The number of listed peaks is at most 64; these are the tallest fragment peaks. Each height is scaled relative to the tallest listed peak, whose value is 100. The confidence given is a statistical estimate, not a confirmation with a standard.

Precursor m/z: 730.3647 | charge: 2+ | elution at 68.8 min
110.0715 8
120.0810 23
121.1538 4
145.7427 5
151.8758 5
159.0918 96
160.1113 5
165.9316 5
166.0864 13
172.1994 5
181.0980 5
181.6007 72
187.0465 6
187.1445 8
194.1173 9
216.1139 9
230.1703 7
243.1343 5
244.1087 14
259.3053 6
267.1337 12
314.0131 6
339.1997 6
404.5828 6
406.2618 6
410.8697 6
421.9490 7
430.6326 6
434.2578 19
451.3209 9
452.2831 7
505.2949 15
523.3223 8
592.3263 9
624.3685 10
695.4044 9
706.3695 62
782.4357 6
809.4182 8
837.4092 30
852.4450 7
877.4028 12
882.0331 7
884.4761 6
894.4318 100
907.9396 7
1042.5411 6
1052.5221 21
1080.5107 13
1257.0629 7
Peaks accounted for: y1 +F (166.0864), y2 +T (267.1337), b1 +(tmtpro)-E (434.2578), b2 +A (505.2949), b3 +S (592.3263), b4 +N (706.3695), b5 +M (837.4092), b6 +G (894.4318), b7 +W (1080.5107), b6-NH3 (877.4028), a1 (406.2618), a5 (809.4182), a7 (1052.5221), internal-GW-CO (216.1139), internal-GW (244.1087), F immonium (120.0810), W immonium (159.0918)
Sequence: (tmtpro)-EASNMGWLTF
Estimated probability: 99%
Mods: a TMTpro tag on the N-terminus
Molecular formula: C60[13C]7H99N13[15N]2O19S
Error: +0.7 ppm
Intensity explained: 62%
Measured neutral mass: 1458.715 Da

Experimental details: The sample derives from Mus musculus. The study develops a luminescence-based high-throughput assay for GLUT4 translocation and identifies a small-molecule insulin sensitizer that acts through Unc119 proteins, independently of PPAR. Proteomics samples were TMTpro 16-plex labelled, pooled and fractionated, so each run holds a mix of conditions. Experimental condition: multiplex: pooled TMTpro-16plex channels of mixed experimental conditions. Digest: trypsin. MS/MS on Orbitrap Eclipse, fragmentation by HCD.